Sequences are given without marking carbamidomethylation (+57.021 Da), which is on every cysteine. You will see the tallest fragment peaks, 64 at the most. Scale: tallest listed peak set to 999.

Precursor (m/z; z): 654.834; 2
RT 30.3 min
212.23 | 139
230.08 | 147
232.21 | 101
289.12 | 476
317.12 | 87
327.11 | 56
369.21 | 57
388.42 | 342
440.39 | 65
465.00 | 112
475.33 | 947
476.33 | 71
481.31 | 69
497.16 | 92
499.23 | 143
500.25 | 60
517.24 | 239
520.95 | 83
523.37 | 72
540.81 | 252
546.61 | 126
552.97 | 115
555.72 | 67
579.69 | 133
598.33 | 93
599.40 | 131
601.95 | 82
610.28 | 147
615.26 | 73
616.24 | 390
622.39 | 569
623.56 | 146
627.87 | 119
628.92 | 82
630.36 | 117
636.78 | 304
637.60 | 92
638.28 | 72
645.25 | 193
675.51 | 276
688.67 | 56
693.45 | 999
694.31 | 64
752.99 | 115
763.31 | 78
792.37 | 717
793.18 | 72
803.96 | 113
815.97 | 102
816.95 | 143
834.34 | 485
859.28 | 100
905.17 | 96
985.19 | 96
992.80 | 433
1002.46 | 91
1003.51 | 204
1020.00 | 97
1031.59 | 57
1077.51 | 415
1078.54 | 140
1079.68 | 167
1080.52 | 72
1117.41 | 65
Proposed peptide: NDSSLVAFSVGGR, probability 99%
Modifications: none
Formula: C55H89N17O20
Calculated monoisotopic mass: 1307.6470 Da
Explained intensity: 67%
Bond coverage: 8 of 12
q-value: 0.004
Protein's organism: Trypanosoma brucei
Peak annotations:
212.23: b(2)-H2O
230.08: b(2)
232.21: y(2)
289.12: y(3) or a(3)
317.12: b(3)
388.42: y(4)
475.33: y(5)
476.33: y(5) iso1
499.23: b(5)-H2O
517.24: b(5)
598.33: b(6)-H2O
599.40: b(6)-NH3
616.24: b(6)
622.39: y(6)
623.56: y(6) iso1
693.45: y(7)
694.31: y(7) iso1
792.37: y(8)
793.18: y(8) iso1
834.34: b(8)
992.80: y(10)
1002.46: b(10)-H2O
1003.51: b(10)-NH3
1077.51: b(11)
1078.54: b(11) iso1
1079.68: y(11)
1080.52: y(11) iso1
1117.41: b(12)-NH3

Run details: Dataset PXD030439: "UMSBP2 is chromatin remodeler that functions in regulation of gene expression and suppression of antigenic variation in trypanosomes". Sample source (organism): Trypanosoma brucei. Sample details: material: cell lysate; treatment: affinity pull-down with TbUMSBP2 bait; extract: high-salt eluate, SDS-PAGE gel band, tryptic digest. Proteolysis: trypsin. Instrument: LTQ Orbitrap (fragmentation by CID). Low-resolution MS/MS; allow 0.5 m/z on fragment masses.